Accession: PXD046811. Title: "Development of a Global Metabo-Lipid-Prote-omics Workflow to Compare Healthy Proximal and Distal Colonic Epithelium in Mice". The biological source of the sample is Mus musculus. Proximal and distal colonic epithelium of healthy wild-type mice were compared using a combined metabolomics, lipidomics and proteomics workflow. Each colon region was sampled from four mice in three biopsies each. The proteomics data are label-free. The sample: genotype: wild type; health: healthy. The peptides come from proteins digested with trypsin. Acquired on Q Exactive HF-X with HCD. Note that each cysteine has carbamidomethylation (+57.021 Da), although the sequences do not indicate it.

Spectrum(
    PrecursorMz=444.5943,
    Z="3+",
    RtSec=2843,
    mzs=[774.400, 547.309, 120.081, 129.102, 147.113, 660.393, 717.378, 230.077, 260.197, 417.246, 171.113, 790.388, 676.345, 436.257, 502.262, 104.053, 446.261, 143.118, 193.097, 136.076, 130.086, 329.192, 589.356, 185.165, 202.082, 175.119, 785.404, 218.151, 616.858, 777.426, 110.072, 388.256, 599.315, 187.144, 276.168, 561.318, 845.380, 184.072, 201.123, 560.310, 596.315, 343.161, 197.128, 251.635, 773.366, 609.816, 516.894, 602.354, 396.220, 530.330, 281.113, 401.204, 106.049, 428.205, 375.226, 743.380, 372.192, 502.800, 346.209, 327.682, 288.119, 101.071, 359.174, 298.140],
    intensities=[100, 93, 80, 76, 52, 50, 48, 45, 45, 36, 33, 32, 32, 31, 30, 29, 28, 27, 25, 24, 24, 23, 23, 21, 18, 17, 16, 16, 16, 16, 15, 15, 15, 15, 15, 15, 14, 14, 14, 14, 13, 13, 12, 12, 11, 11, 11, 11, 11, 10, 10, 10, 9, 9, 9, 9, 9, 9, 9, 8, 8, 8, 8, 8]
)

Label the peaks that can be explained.
175.119 [y1 +R], 276.168 [y2 +T], 502.262 [y4 +PE], 251.635 [y4(2+)], 777.426 [y6 +FK], 502.800 [y8(2+) +KV], 560.310 [y9(2+) +D], 616.858 [y10(2+) +L], 185.165 [a2], 120.081 [F immonium]

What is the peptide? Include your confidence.
- VLDKVFKPETR (prob. 99%)

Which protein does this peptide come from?
3 beta-hydroxysteroid dehydrogenase/Delta 5-->4-isomerase type 3 (Hsd3b3, P26150), residues 34 to 44.

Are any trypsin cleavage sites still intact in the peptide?
1, on the C-terminal side of K4.